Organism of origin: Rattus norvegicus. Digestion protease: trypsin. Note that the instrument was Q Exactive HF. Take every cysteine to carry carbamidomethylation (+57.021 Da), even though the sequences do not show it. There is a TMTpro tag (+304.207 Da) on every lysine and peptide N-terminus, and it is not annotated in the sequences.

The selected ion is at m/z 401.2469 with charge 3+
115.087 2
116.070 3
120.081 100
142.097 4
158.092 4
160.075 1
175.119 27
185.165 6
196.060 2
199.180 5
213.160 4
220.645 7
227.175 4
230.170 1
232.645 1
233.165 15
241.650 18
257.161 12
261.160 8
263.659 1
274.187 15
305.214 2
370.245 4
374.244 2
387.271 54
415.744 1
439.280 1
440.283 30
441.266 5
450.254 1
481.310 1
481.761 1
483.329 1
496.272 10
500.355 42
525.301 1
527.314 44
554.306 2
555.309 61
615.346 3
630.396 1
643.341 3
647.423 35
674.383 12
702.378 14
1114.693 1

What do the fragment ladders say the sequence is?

The precursor m/z of 401.2469 at charge 3+ translates to a neutral mass of 1200.719 Da.

Stepping through the y ions from the C-terminus, beginning from water plus a proton (19.018):
y1 175.119: +156.101 = R
y2 274.187: +99.068 = V
y3 387.271: +113.084 = L/I
y4 500.355: +113.084 = L/I
y5 647.423: +147.068 = F
Beyond the last y ion, up to the whole peptide (MH+): 554.30 = a gap that may be S + Y, after taking off the terminal +304.21 (this step gives no order)

Reading the b ions from the N-terminus, with a proton (1.007) as the start:
b2 555.309: +554.302 = a gap that may be S + Y, after taking off the terminal +304.21 (this step gives no order)
b3 702.378: +147.069 = F

So far the sequence reads [gap 554.302]FLLVR, with masses in place of the unread parts. Mass does not tell L from I, so L stands for either.

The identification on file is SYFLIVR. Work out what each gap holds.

554.302: [TMTpro]-SY, 554.303 by calculation
The whole peptide comes to 1200.719 Da, against 1200.719 measured.

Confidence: high, 99%
Annotated peaks:
120.08 immonium F
158.09 y(1)-NH3
175.12 y(1)
185.17 internal IV-CO
199.18 internal LI-CO
213.16 internal IV
227.18 internal LI
233.17 internal FL-CO
257.16 y(2)-NH3
261.16 internal FL
274.19 y(2)
305.21 tag ion
370.25 y(3)-NH3
374.24 internal FLI
387.27 y(3)
483.33 y(4)-NH3
500.36 y(4)
527.31 a(2)
555.31 b(2)
630.40 y(5)-NH3
647.42 y(5)
674.38 a(3)
702.38 b(3)